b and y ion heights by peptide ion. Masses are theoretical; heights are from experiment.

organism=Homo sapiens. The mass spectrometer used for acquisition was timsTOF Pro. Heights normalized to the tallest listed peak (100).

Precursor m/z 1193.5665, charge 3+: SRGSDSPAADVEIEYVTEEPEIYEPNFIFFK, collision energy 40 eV
441.25	100	y3
554.33	34	y4
643.30	65	b13++
772.40	87	y12++
789.36	87	b15++
829.38	34	b9
836.92	32	y13++
838.89	62	b16++
889.42	36	b17++
912.50	88	y7
944.41	39	b10
951.96	43	y15++
953.94	68	b18++
1018.46	23	b19++
1041.54	96	y8
1043.48	34	b11
1066.98	95	b20++
1147.55	38	y18++
1188.05	49	b22++
1204.60	32	y9
1269.58	27	b23++
1317.69	54	y10
1334.10	29	b24++
1543.78	29	y12

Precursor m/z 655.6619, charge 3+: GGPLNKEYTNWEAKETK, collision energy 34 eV
377.20	28	y3
567.32	71	b6
576.34	64	y5
696.37	46	b7
705.38	54	y6
820.90	100	y13++
859.41	79	b15++
891.46	79	y7

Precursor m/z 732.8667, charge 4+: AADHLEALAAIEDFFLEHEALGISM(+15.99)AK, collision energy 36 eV
395.17	40	b4
411.21	35	b8++
452.22	21	y4
508.25	19	b5
536.78	46	y10++
538.79	17	b11++
565.30	9	y5
601.30	36	y11++
622.32	40	y6
637.29	38	b6
657.84	24	y12++
708.33	48	b7
731.37	21	y13++
735.41	38	y7
804.91	88	y14++
806.44	15	y8
821.42	100	b8
862.42	24	y15++
892.45	34	b9
926.94	23	y16++
935.49	35	y9
963.49	35	b10
983.48	33	y17++
1019.00	16	y18++
1072.55	13	y10
1201.59	9	y11
1205.62	15	b12

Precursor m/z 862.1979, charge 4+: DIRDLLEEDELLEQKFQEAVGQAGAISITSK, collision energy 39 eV
335.19	46	y3
424.25	51	y9++
488.28	31	y10++
516.79	54	y11++
535.31	40	y5
550.27	45	b9++
614.79	63	b10++
648.39	96	y6
671.33	58	b11++
719.43	38	y7
726.41	43	b6
727.87	45	b12++
776.45	100	y8
792.39	63	b13++
847.49	40	y9
855.46	49	b7
867.97	69	y17++
920.47	74	b15++
975.55	29	y10
984.50	35	b8
996.52	59	y19++
1032.57	53	y11
1053.07	42	y20++
1058.03	56	b17++
1122.56	24	b18++
1131.64	19	y12
1158.07	62	b19++
1202.67	47	y13
1207.61	62	b20++
1228.57	26	b10
1341.65	42	b11